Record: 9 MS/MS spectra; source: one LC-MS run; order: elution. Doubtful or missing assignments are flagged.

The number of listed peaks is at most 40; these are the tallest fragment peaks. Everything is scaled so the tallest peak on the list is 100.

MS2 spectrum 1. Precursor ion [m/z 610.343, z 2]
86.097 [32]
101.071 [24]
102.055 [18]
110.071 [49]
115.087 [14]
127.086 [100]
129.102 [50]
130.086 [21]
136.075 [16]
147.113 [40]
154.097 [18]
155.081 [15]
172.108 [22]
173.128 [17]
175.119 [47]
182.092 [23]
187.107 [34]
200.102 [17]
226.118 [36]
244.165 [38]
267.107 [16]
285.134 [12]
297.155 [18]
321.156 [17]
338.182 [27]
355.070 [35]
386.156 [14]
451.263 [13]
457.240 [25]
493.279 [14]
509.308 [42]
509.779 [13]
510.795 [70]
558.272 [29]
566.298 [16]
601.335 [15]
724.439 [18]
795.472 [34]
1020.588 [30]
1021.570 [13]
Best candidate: QAPQASKPPAPK
How sure: confident
Could also be: n/a
PTMs: none
Formula: C54H90N16O16
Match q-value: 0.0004
From protein: Oxidation resistance protein 1 (Oxr1, Q4KMM3)
Precursor neutral mass: 1218.671 Da
Order not fixed by the main ion series: Q1-A2, S6-K7, P8-A10
Marked peaks: 101.071 [a1]; 129.102 [y1-H2O]; 130.086 [y1-NH3]; 147.113 [y1]; 172.108 [a2]; 182.092 [b2-H2O]; 200.102 [b2]; 244.165 [y2]; 297.155 [b3]; 509.308 [y5]; 510.795 [y10(2+)]; 601.335 [parent-H2O(2+)]; 724.439 [y7]; 795.472 [y8]; 1020.588 [y10]

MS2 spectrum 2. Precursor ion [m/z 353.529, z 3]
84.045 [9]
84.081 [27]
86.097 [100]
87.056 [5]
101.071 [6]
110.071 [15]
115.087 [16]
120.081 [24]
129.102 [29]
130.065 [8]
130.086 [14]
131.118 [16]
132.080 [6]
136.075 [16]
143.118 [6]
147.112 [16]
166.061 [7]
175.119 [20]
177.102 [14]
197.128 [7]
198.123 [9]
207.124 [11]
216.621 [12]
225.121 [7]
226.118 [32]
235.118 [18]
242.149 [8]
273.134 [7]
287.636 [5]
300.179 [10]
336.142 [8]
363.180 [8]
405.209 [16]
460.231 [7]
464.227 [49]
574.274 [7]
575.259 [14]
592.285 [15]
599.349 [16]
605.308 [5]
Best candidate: SEVAVLSPEK
How sure: tentative
Could also be: PQPHPQLNK, doubtful
The evidence is split between these peptides.
Precursor neutral mass: 1057.565 Da
Marked peaks for the leading candidate: 84.045 [imm E-H2O]; 84.081 [imm K-NH3]; 86.097 [imm L/I]; 129.102 [y1-H2O]; 130.086 [y1-NH3]; 147.112 [y1]; 599.349 [b6]

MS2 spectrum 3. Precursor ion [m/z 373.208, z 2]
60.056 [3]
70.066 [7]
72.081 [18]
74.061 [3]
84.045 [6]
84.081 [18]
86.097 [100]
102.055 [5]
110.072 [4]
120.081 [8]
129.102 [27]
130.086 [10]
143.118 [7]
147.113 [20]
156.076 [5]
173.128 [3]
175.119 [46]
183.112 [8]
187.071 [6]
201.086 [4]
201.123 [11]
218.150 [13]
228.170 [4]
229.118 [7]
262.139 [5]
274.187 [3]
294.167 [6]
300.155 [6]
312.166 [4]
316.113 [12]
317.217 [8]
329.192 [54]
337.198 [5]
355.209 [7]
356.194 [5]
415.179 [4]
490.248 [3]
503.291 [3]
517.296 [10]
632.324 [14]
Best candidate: LDAEVAK
How sure: confident
Could also be: n/a
PTMs: none
Formula: C32H56N8O12
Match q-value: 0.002
From protein: Catenin alpha-2 (Ctnna2, Q61301)
Precursor neutral mass: 744.401 Da
Order not fixed by the main ion series: none
Marked peaks: 72.081 [imm V]; 84.045 [imm E-H2O]; 84.081 [imm K-NH3]; 86.097 [imm L/I]; 102.055 [imm E]; 129.102 [y1-H2O]; 130.086 [y1-NH3]; 147.113 [y1]; 187.071 [int DA]; 201.086 [int AE]; 201.123 [a2]; 218.150 [y2]; 229.118 [b2]; 300.155 [b3]; 316.113 [int DAE]; 317.217 [y3]; 415.179 [int DAEV]; 517.296 [y5]; 632.324 [y6]

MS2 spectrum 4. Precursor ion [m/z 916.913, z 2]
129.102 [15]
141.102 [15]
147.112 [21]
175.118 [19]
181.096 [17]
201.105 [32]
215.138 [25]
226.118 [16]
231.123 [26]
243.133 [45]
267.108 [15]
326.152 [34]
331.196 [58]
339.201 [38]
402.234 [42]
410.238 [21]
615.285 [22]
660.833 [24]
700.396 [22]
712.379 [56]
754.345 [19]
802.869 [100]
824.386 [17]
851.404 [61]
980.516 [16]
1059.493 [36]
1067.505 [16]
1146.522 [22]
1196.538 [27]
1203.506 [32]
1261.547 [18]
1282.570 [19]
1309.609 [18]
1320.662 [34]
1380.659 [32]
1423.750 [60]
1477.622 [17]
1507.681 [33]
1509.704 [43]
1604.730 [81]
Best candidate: MPPPQAFTC(+57.02)NTADAPSK
How sure: fairly confident
Could also be: n/a
PTMs: carbamidomethylation on C9
Formula: C78H121N21O26S2
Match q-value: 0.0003
From protein: Mitochondrial Rho GTPase 1 (Rhot1, Q8BG51)
Precursor neutral mass: 1831.811 Da
Order not fixed by the main ion series: M1-P2, P4-Q5, A6-D13, P15-S16
Marked peaks: 129.102 [y1-H2O]; 147.112 [y1]; 201.105 [a2]; 326.152 [b3]; 331.196 [y3]; 402.234 [y4]; 754.345 [y14(2+)]; 802.869 [y15(2+)]; 1282.570 [y12]; 1507.681 [y14]; 1604.730 [y15]

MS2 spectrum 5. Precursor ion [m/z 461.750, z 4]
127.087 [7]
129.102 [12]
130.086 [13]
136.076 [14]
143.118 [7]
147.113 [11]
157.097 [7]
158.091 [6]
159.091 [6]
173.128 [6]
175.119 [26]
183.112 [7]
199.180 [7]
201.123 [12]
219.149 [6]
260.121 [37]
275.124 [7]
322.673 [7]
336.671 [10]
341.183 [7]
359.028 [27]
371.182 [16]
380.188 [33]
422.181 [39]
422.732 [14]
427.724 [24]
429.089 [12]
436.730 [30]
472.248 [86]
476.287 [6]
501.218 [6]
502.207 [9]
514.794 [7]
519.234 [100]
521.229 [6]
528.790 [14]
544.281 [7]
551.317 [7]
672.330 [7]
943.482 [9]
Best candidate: HHFLHSLALLGVPSC(+57.02)R
How sure: confident
Could also be: n/a
PTMs: carbamidomethylation on C15
Formula: C83H130N26O20S
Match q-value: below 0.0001
From protein: Transmembrane protein 256 (Tmem256, Q5F285)
Precursor neutral mass: 1842.971 Da
Order not fixed by the main ion series: F3-H5, L10-V12, S14-C15
Marked peaks: 129.102 [int GV-CO]; 157.097 [int GV]; 158.091 [y1-NH3]; 173.128 [int SL-CO]; 175.119 [y1]; 183.112 [int SL-H2O]; 201.123 [int SL]; 260.121 [y4(2+)]; 275.124 [b2]; 336.671 [b5(2+)]; 341.183 [int GVPS]; 371.182 [b6-H2O(2+)]; 380.188 [b6(2+)]; 422.181 [y3]; 427.724 [b7-H2O(2+)]; 436.730 [b7(2+)]; 472.248 [b8(2+)]; 501.218 [y4-H2O]; 502.207 [y4-NH3]; 519.234 [y4]; 528.790 [b9(2+)]; 672.330 [b5]; 943.482 [b8]

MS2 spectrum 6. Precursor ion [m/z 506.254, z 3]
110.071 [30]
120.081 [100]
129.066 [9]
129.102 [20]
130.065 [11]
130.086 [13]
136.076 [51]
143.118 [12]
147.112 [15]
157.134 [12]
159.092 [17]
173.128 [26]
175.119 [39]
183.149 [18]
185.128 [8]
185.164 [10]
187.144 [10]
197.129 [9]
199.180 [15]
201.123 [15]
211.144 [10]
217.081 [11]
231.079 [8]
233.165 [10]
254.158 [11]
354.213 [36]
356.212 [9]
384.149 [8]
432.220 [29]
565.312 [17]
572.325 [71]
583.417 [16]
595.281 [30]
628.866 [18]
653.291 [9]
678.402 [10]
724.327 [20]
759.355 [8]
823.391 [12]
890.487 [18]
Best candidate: AGFFGTIVEYGAER
How sure: fairly confident
Could also be: n/a
PTMs: none
Formula: C70H101N17O21
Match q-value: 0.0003
From protein: DnaJ homolog subfamily C member 11 (Dnajc11, Q5U458)
Precursor neutral mass: 1515.740 Da
Order not fixed by the main ion series: A1-G2, F3-I7, G11-E13
Marked peaks: 120.081 [imm F]; 129.066 [b2]; 136.076 [imm Y]; 175.119 [y1]; 432.220 [y4]; 595.281 [y5]; 724.327 [y6]; 823.391 [y7]

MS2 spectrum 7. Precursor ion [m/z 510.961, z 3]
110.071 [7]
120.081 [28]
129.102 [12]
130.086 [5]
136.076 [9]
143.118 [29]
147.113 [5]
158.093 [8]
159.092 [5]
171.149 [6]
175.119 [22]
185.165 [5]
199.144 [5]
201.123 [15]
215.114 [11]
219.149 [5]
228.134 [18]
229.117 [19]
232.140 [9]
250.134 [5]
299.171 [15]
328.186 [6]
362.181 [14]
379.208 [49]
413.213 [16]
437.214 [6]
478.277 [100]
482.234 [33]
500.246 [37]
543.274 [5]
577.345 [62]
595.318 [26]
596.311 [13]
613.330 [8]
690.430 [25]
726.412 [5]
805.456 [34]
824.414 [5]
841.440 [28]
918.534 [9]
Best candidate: RHYRIGLNLFNK
How sure: fairly confident
Could also be: n/a
PTMs: none
Formula: C70H111N23O16
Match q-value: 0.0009
Precursor neutral mass: 1529.861 Da
Order not fixed by the main ion series: R1-Y3, G6-N11
Marked peaks: 110.071 [imm H]; 120.081 [imm F]; 129.102 [y1-H2O]; 130.086 [y1-NH3]; 136.076 [imm Y]; 147.113 [y1]; 229.117 [b3(2+)]; 595.318 [b4-H2O]; 596.311 [b4-NH3]; 613.330 [b4]; 726.412 [b5]; 805.456 [y7]; 918.534 [y8]

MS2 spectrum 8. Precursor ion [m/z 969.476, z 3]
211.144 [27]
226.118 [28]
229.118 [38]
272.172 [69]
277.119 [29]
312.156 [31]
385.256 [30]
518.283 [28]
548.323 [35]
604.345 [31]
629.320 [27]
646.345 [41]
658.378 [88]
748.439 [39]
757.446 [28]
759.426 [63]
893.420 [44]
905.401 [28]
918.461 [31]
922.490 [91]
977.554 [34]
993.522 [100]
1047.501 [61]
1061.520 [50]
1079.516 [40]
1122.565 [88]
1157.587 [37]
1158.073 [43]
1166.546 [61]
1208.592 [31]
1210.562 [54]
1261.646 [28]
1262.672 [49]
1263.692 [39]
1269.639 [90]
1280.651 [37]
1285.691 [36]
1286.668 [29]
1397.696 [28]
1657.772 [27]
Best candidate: DDSYKPIVEYIDAQFEAYLQEELK
How sure: fairly confident
Could also be: n/a
PTMs: none
Formula: C133H196N28O45
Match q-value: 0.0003
From protein: Septin-11 (Septin11, Q8C1B7)
Precursor neutral mass: 2905.406 Da
Order not fixed by the main ion series: D1-V8, I11-A13, E21-K24
Marked peaks: 211.144 [int PI]; 229.118 [int VE]; 277.119 [int FE]; 518.283 [y4]; 629.320 [y5-NH3]; 646.345 [y5]; 759.426 [y6]; 918.461 [b8]; 922.490 [y7]; 993.522 [y8]; 1047.501 [b9]; 1122.565 [y9]; 1210.562 [b10]; 1269.639 [y10]; 1397.696 [y11]

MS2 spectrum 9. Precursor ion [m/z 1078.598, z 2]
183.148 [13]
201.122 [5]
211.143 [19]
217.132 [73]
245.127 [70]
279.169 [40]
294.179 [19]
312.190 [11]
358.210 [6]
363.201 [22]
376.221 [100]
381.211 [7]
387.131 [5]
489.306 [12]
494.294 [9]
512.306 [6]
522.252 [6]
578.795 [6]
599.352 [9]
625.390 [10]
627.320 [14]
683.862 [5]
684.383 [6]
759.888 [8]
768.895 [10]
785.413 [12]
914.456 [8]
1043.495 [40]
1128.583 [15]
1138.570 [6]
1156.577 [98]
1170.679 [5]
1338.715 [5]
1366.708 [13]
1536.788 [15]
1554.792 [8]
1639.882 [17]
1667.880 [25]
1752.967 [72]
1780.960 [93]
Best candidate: RDTLLGEEELPLTSLLPFL
How sure: confident
Could also be: n/a
PTMs: none
Formula: C99H162N22O31
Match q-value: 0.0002
From protein: C2 calcium-dependent domain-containing protein 4C (C2cd4c, Q5HZI2)
Precursor neutral mass: 2155.181 Da
Order not fixed by the main ion series: R1-L5, G6-E7, T13-S14, F18-L19
Marked peaks: 183.148 [int LP-CO]; 201.122 [int SL]; 211.143 [int LP]; 217.132 [int PF-CO]; 245.127 [int PF]; 279.169 [y2]; 294.179 [int PLT-H2O]; 312.190 [int PLT]; 358.210 [y3-H2O]; 376.221 [y3]; 489.306 [y4]; 512.306 [int PLTSL]; 522.252 [b9(2+)]; 578.795 [b10(2+)]; 599.352 [b5]; 625.390 [int PLTSLL]; 627.320 [b11(2+)]; 683.862 [b12(2+)]; 768.895 [b14-H2O(2+)]; 785.413 [b7]; 914.456 [b8]; 1043.495 [b9]; 1128.583 [a10]; 1138.570 [b10-H2O]; 1156.577 [b10]; 1338.715 [a12]; 1366.708 [b12]; 1536.788 [b14-H2O]; 1554.792 [b14]; 1639.882 [a15]; 1667.880 [b15]; 1752.967 [a16]; 1780.960 [b16]

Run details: Source species: Mus musculus. Sample details: genotype: wild type. Proteins were subjected to digestion with trypsin. The mass spectrometer used was Q Exactive Plus, with HCD as the fragmentation method.